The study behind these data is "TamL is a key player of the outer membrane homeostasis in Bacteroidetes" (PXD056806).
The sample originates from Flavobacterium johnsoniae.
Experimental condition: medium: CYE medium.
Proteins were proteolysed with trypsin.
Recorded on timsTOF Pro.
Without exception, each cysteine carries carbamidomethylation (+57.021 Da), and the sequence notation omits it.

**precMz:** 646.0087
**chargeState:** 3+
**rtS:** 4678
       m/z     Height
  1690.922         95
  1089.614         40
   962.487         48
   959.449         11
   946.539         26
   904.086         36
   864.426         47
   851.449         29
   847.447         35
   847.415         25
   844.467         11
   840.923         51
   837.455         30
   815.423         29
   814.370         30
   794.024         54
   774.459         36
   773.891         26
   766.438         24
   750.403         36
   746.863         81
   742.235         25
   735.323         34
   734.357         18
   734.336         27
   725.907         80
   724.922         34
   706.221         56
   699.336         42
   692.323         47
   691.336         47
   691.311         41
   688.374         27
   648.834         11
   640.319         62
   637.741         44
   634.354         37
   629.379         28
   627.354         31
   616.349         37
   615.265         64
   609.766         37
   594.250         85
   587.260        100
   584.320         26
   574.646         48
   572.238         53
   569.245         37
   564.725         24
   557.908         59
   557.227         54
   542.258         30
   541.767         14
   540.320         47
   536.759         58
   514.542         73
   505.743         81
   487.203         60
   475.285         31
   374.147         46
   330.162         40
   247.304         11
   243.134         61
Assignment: MNQNVFIELVNPFKDK [90%]
Chemical formula: C88H138N22O25S
Monoisotopic mass: 1934.9924 Da
Precursor mass error: +6.1 ppm
Share of listed intensity explained: 21%
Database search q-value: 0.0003
Precursor neutral mass: 1935.004 Da
Order not fixed by the main ion series: M1-N2, E8-N11, P12-K16
Assignments: b5 587.260, y14 1690.922, precursor-NH3^3 640.319, b3 374.147, y9 1089.614, b5-H2O 569.245, y5 634.354, y5-H2O 616.349, y12^2 724.922, y14-NH3^2 837.455, b6 734.336, b7 847.415